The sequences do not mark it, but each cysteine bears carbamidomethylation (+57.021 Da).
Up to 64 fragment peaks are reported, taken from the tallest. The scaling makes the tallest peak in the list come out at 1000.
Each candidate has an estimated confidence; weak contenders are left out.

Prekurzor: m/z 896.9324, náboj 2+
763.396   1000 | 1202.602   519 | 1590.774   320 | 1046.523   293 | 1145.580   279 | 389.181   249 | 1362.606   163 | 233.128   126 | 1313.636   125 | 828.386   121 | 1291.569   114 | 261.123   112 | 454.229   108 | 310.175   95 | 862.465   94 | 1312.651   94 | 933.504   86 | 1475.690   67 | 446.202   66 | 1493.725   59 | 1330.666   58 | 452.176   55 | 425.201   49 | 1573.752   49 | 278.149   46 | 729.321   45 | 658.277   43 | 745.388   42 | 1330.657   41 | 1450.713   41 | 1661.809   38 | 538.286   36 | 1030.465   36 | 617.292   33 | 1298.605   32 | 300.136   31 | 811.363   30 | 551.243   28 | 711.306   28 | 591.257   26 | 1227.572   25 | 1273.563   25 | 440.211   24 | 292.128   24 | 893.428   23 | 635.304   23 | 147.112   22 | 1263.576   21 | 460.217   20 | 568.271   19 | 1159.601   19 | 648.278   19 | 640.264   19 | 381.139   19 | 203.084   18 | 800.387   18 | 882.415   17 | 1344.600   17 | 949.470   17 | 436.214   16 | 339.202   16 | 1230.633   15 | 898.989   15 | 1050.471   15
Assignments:
  147.112 y1 +K
  310.175 y2 +Y
  425.201 y3 +D
  538.286 y4 +L
  763.396 y7 +PGA
  862.465 y8 +V
  933.504 y9 +A
  1145.580 y11 +PD
  1202.602 y12 +G
  1330.666 y13 +Q
  1493.725 y14 +Y
  1590.774 y15 +P
  1661.809 y16 +A
  203.084 b2 +MA
  300.136 b3 +P
  591.257 b5 +YQ
  648.278 b6 +G
  1030.465 b10
  745.388 y7-H2O
  1312.651 y13-H2O
  1313.636 y13-NH3
  1573.752 y15-NH3
  233.128 int(PY-CO)
  261.123 int(PY)
  292.128 int(YQ)
  339.202 int(PGAL)
  389.181 int(PYQ)
  446.202 int(PYQG)
  454.229 int(PGALD)
  460.217 int(APYQ)
  617.292 int(PGALDY)
  658.277 int(PYQGPD)
Best candidate: MAPYQGPDAVPGALDYK
Estimated confidence: 99%
PTMs: none; Molecular formula: C81H121N19O25S; Theoretical neutral mass: 1791.8502 Da; Error: +0.0 ppm; Intensity explained: 73%; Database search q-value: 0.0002; From protein: Alpha-actinin-4 (ACTN4, O43707); Location: 883-899; Measured neutral mass: 1791.850 Da

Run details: Sample species: Homo sapiens. The sample: material: kidney glomeruli (laser-microdissected, FFPE biopsy); clinical group: primary focal segmental glomerulosclerosis. Peptides were produced with trypsin as the protease. The peptides were measured on Q Exactive.